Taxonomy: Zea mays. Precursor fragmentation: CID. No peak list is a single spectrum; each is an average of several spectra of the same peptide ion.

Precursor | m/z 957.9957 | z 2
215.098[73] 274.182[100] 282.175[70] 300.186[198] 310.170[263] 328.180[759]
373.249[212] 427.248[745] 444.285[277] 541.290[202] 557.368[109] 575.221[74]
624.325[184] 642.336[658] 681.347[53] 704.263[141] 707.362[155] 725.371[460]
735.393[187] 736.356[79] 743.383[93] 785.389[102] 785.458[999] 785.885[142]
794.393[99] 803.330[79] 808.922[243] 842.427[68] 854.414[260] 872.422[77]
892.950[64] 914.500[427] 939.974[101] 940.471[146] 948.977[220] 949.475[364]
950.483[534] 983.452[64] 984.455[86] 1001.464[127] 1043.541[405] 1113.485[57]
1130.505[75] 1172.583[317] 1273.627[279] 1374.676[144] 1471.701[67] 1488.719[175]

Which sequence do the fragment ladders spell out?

Precursor m/z 957.9957 at 2+ works out to 1913.977 Da neutral mass.

y series, C-terminal residue first, counted from water plus a proton (19.018):
y2 274.182: +255.164 = a gap that may be R + V (this step gives no order)
y3 373.249: +99.067 = V
y4 444.285: +71.036 = A
y5 557.368: +113.083 = L/I
y7 785.458: +228.090 = a gap that may be M + P, or N + N (this step gives no order)
y8 914.500: +129.042 = E
y9 1043.541: +129.041 = E
y10 1172.583: +129.042 = E
y11 1273.627: +101.044 = T
y12 1374.676: +101.049 = T
y13 1488.719: +114.043 = N
Beyond the last y ion, up to the whole peptide (MH+): 426.27 = unidentified residues

b series, read from the N-terminus, beginning at a proton (1.007):
b2 215.098: +214.091 = a gap that may be D + V (this step gives no order)
b3 328.180: +113.082 = L/I
b4 427.248: +99.068 = V
b5 541.290: +114.042 = N
b6 642.336: +101.046 = T
b7 743.383: +101.047 = T
b8 872.422: +129.039 = E
b9 1001.464: +129.042 = E
b10 1130.505: +129.041 = E

Combined: [gap 214.091]LVNTTEEE[gap 228.090]LAV[gap 255.164]. These steps give only the mass of each gap. Read L as L or I.

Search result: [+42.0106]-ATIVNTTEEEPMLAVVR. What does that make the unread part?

- [+42.0106]-AT: calculated 214.095, observed 214.091
- PM: calculated 228.093, observed 228.090
- VR: calculated 255.170, observed 255.164
Total: 1913.977 Da calculated, 1913.977 Da from the precursor.

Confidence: very high
Labelled peaks:
- 215.098: b2
- 274.182: y2
- 300.186: a3
- 310.170: b3-H2O
- 328.180: b3
- 373.249: y3
- 427.248: b4
- 444.285: y4
- 541.290: b5
- 557.368: y5
- 624.325: b6-H2O
- 642.336: b6
- 725.371: b7-H2O
- 743.383: b7
- 785.389: y14-H2O++
- 785.458: y7
- 785.885: y14-NH3++
- 794.393: y14++
- 842.427: y15-NH3++
- 854.414: b8-H2O
- 872.422: b8
- 892.950: y16-NH3++
- 914.500: y8
- 948.977: precursor-H2O++
- 949.475: precursor-NH3++
- 983.452: b9-H2O
- 1001.464: b9
- 1043.541: y9
- 1113.485: b10-NH3
- 1130.505: b10
- 1172.583: y10
- 1273.627: y11
- 1374.676: y12
- 1488.719: y13